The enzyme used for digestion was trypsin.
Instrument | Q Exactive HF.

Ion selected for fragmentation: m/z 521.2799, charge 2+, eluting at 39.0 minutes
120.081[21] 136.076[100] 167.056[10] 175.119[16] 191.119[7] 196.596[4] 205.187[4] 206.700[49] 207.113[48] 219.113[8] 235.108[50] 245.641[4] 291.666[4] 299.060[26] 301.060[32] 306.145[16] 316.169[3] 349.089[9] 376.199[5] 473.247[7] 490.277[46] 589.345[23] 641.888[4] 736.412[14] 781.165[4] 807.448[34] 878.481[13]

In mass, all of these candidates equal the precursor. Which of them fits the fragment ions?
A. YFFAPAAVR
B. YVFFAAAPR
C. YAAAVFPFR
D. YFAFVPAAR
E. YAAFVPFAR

E

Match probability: 0.99
Fragment annotation: 175.119 (y1), 490.277 (y4), 245.641 (y4(2+)), 589.345 (y5), 736.412 (y6), 807.448 (y7), 878.481 (y8), 235.108 (b2), 306.145 (b3), 376.199 (y3-NH3), 473.247 (y4-NH3), 207.113 (a2), 191.119 (internal AF-CO), 219.113 (internal AF), 120.081 (imm. F), 136.076 (imm. Y)